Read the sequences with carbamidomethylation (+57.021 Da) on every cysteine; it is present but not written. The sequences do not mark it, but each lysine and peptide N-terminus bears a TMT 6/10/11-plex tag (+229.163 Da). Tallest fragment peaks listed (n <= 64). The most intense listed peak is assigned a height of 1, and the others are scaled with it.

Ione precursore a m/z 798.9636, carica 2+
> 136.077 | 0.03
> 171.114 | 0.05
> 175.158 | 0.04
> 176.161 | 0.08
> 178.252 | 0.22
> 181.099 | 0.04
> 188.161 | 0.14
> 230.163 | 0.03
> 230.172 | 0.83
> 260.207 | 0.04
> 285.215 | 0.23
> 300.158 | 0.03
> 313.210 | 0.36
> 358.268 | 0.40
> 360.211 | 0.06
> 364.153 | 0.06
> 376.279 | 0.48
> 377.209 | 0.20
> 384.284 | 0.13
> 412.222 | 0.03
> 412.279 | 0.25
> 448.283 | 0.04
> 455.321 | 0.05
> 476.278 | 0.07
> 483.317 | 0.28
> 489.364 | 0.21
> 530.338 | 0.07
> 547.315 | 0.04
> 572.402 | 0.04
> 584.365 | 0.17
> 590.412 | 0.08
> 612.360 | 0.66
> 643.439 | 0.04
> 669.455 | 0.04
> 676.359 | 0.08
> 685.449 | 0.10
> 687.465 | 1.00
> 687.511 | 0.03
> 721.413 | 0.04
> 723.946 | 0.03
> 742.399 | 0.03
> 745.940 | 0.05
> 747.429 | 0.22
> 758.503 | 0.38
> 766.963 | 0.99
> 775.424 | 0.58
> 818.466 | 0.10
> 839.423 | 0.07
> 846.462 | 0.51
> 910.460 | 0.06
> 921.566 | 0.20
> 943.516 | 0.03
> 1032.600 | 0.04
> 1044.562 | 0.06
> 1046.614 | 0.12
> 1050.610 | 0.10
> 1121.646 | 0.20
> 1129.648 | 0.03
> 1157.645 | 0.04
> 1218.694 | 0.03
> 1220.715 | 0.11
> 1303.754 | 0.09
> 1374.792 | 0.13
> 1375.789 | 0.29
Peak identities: {"y1": 376.28, "y2": 489.36, "y3": 590.41, "y4": 687.47, "y5": 758.50, "y6": 921.57, "y7": 1050.61, "y8": 1121.65, "y9": 1220.72, "b1": 377.21, "b2": 476.28, "b3": 547.32, "b4": 676.36, "b5": 839.42, "b6": 910.46, "y1-H2O": 358.27, "y3-H2O": 572.40, "y4-H2O": 669.46, "y7-H2O": 1032.60, "b2-CH4SO": 412.28, "b3-CH4SO": 483.32, "b4-CH4SO": 612.36, "b5-CH4SO": 775.42, "b6-CH4SO": 846.46, "b7-CH4SO": 943.52, "b8-CH4SO": 1044.56, "b9-CH4SO": 1157.65, "a2": 448.28, "prec-CH4SO²⁺": 766.96, "internal VAE": 300.16, "internal AEY": 364.15, "imm Y": 136.08, "cleaved tag": 230.17}
Best hit: M[Oxidation]VAEYAPTLK (confidence 99%)
PTMs: oxidation on M1 | Monoisotopic mass: 1595.8999 Da | Error: +8.0 ppm | Backbone bonds with an ion: 9 of 9 | Observed mass: 1595.913 Da | Order taken from the database: none

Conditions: The sample was obtained from Desulfitobacterium hafniense DCB-2. Digestion protease: trypsin. MS instrument: Orbitrap Fusion Lumos | fragmentation: HCD.